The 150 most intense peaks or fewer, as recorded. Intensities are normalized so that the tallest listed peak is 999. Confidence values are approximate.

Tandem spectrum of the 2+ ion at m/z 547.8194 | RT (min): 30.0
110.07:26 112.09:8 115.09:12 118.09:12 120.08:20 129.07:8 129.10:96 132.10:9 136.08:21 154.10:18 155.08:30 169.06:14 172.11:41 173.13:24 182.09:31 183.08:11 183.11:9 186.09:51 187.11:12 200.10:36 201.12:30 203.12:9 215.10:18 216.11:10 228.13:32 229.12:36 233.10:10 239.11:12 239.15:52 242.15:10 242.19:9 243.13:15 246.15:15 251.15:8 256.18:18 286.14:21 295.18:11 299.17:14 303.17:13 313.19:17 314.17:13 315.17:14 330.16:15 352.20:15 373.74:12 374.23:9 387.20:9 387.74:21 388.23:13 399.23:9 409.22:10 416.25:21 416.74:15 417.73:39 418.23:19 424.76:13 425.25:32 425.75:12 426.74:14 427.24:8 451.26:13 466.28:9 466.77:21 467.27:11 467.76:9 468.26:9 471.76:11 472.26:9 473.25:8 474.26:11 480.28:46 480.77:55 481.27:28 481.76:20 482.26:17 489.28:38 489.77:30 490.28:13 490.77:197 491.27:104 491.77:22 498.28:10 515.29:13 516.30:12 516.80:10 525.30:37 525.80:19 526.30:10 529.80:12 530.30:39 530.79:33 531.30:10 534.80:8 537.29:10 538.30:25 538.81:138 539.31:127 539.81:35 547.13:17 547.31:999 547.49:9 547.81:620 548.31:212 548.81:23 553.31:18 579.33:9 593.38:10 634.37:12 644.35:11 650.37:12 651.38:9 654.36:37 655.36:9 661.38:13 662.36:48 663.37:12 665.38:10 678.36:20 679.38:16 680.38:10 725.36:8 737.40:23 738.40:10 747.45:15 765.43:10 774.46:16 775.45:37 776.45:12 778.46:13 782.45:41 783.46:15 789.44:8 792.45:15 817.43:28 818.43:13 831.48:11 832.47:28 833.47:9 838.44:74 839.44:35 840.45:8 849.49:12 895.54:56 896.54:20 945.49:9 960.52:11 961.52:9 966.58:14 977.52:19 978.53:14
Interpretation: QALKTHLGQV [0.99]
Modifications: none; Formula: C48H83N15O14; Mass error: -0.1 ppm; Explained intensity: 28%; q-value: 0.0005; Protein: Serine dehydratase-like (SDSL, Q96GA7); Location: 320-329; Species: Homo sapiens; Measured neutral mass: 1093.624 Da; Order not shown by the fragments: L7-G8
Assigned peaks:
mz,ion
118.09,y1
246.15,y2
416.25,y4
553.31,y5
654.36,y6
782.45,y7
895.54,y8
966.58,y9
200.10,b2
313.19,b3
849.49,b8
425.25,b8++
489.28,b9++
228.13,y2-H2O
229.12,y2-NH3
286.14,y3-NH3
765.43,y7-NH3
182.09,b2-H2O
183.08,b2-NH3
295.18,b3-H2O
525.30,b5-NH3
661.38,b6-H2O
662.36,b6-NH3
774.46,b7-H2O
775.45,b7-NH3
387.74,b7-H2O++
831.48,b8-H2O
832.47,b8-NH3
416.74,b8-NH3++
960.52,b9-NH3
480.28,b9-H2O++
480.77,b9-NH3++
172.11,a2
538.81,p-H2O++
186.09,internal GQ
239.11,internal TH
242.19,internal LK
251.15,internal HL
299.17,internal LGQ
352.20,internal THL
409.22,internal THLG
110.07,Imm-H
388.23,b7-H2O++ M+1
425.75,b8++ M+1
526.30,b5-NH3 M+1
539.31,p-H2O++ M+1
539.81,p-H2O++ M+2
655.36,y6 M+1
663.37,b6-NH3 M+1
776.45,b7-NH3 M+1
783.46,y7 M+1
833.47,b8-NH3 M+1
896.54,y8 M+1
961.52,b9-NH3 M+1

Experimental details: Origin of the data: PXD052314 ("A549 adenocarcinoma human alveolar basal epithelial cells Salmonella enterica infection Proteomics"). The study's record names Escherichia coli and Homo sapiens. Recorded for this sample: strain: A549; material: cells. The experiment did not involve protease digestion of the sample. The instrument in this experiment was Orbitrap Exploris 480; ions were fragmented by HCD.